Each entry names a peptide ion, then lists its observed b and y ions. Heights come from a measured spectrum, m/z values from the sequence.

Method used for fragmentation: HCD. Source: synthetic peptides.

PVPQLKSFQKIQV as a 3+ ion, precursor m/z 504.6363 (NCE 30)
'118.086' '4' [y(1)]
'197.128' '32' [b(2)]
'246.145' '13' [y(2)]
'359.229' '3' [y(3)]
'422.240' '2' [b(4)]
'487.324' '4' [y(4)]
'489.293' '1' [y(8) 2+]
'545.835' '4' [y(9) 2+]
'577.340' '3' [b(10) 2+]
'609.864' '6' [y(10) 2+]
'615.382' '4' [y(5)]
'658.390' '100' [y(11) 2+]
'707.924' '4' [y(12) 2+]
'762.451' '2' [y(6)]
'849.483' '8' [y(7)]
'977.578' '5' [y(8)]
'1090.662' '6' [y(9)]

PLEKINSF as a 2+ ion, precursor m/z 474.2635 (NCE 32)
'166.086' '96' [y(1)]
'211.144' '61' [b(2)]
'253.118' '62' [y(2)]
'340.187' '42' [b(3)]
'348.208' '5' [b(6) 2+]
'367.161' '11' [y(3)]
'391.724' '14' [b(7) 2+]
'468.282' '21' [b(4)]
'480.245' '9' [y(4)]
'581.366' '26' [b(5)]
'608.340' '41' [y(5)]
'695.409' '19' [b(6)]
'737.383' '100' [y(6)]
'782.441' '15' [b(7)]
'850.467' '86' [y(7)]

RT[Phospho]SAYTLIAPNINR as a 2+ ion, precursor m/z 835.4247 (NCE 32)
'175.119' '45' [y(1)]
'289.162' '6' [y(2)]
'338.122' '89' [b(2)]
'496.192' '14' [b(4)]
'613.342' '58' [y(5)]
'659.255' '22' [b(5)]
'684.379' '58' [y(6)]
'797.463' '27' [y(7)]
'873.387' '9' [b(7)]
'910.547' '24' [y(8)]
'986.471' '30' [b(8)]
'1011.595' '37' [y(9)]
'1057.508' '33' [b(9)]
'1174.658' '38' [y(10)]
'1245.695' '24' [y(11)]
'1332.727' '100' [y(12)]
'1495.730' '9' [b(13)]

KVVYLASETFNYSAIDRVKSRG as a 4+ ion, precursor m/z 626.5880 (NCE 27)
'228.171' '3' [b(2)]
'302.197' '1' [b(5) 2+]
'327.239' '7' [b(3)]
'337.715' '3' [b(6) 2+]
'351.722' '5' [y(6) 2+]
'381.231' '2' [b(7) 2+]
'409.236' '2' [y(7) 2+]
'417.898' '2' [y(11) 3+]
'445.753' '2' [b(8) 2+]
'447.267' '3' [y(4)]
'455.913' '8' [y(12) 3+]
'465.778' '4' [y(8) 2+]
'490.302' '9' [b(4)]
'496.277' '6' [b(9) 2+]
'501.296' '13' [y(9) 2+]
'504.935' '10' [y(13) 3+]
'538.618' '8' [y(14) 3+]
'544.812' '59' [y(10) 2+]
'581.632' '2' [y(15) 3+]
'603.386' '22' [b(5)]
'610.643' '4' [y(16) 3+]
'626.832' '87' [b(11) 2+]
'634.322' '3' [y(17) 3+]
'672.017' '2' [y(18) 3+]
'674.424' '21' [b(6)]
'683.365' '100' [y(12) 2+]
'702.437' '2' [y(6)]
'708.364' '3' [b(12) 2+]
'726.371' '2' [y(19) 3+]
'756.900' '64' [y(13) 2+]
'761.456' '8' [b(7)]
'807.423' '47' [y(14) 2+]
'871.945' '10' [y(15) 2+]
'890.498' '14' [b(8)]
'915.461' '15' [y(16) 2+]
'950.979' '7' [y(17) 2+]
'991.546' '11' [b(9)]
'1007.521' '2' [y(18) 2+]
'1138.614' '3' [b(10)]

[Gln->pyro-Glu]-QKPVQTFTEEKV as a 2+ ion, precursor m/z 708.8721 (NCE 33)
'118.086' '2' [y(1)]
'240.134' '100' [b(2)]
'246.181' '39' [y(2)]
'337.187' '13' [b(3)]
'375.224' '15' [y(3)]
'436.255' '23' [b(4)]
'457.243' '1' [b(8) 2+]
'504.266' '8' [y(4)]
'564.314' '11' [b(5)]
'589.309' '24' [y(10) 2+]
'605.314' '14' [y(5)]
'665.362' '7' [b(6)]
'752.383' '13' [y(6)]
'812.430' '6' [b(7)]
'853.430' '28' [y(7)]
'913.478' '4' [b(8)]
'981.489' '25' [y(8)]
'1042.520' '10' [b(9)]
'1080.557' '11' [y(9)]
'1171.563' '14' [b(10)]
'1177.610' '26' [y(10)]
'1299.658' '1' [b(11)]

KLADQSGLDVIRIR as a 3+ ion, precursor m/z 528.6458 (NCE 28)
'175.119' '5' [y(1)]
'242.186' '5' [b(2)]
'313.223' '2' [b(3)]
'328.732' '21' [y(5) 2+]
'428.250' '6' [b(4)]
'514.814' '8' [y(9) 2+]
'578.844' '30' [y(10) 2+]
'636.357' '19' [y(11) 2+]
'656.457' '2' [y(5)]
'671.875' '100' [y(12) 2+]
'705.409' '2' [b(13) 2+]
'728.418' '76' [y(13) 2+]
'928.473' '5' [b(9)]

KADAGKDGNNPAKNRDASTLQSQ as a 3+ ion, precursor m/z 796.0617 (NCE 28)
'147.076' '50' [y(1)]
'234.108' '100' [y(2)]
'315.166' '12' [b(3)]
'362.167' '19' [y(3)]
'570.276' '6' [b(12) 2+]
'571.320' '6' [b(6)]
'634.323' '6' [b(13) 2+]
'686.347' '12' [b(7)]
'708.365' '6' [y(13) 2+]
'769.395' '6' [b(15) 2+]
'826.909' '19' [b(16) 2+]
'850.919' '12' [y(16) 2+]
'862.427' '19' [b(17) 2+]
'905.943' '12' [b(18) 2+]
'956.467' '19' [b(19) 2+]
'971.454' '12' [b(10)]
'1000.991' '12' [y(19) 2+]
'1013.009' '75' [b(20) 2+]
'1036.509' '19' [y(20) 2+]
'1068.507' '19' [b(11)]
'1077.038' '100' [b(21) 2+]
'1094.023' '19' [y(21) 2+]
'1119.539' '6' [y(10)]
'1120.554' '38' [b(22) 2+]
'1129.541' '19' [y(22) 2+]

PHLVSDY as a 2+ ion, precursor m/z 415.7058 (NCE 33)
'182.081' '49' [y(1)]
'235.119' '100' [b(2)]
'267.655' '2' [b(5) 2+]
'297.108' '8' [y(2)]
'348.203' '27' [b(3)]
'447.271' '8' [b(4)]
'534.303' '3' [b(5)]
'649.330' '7' [b(6)]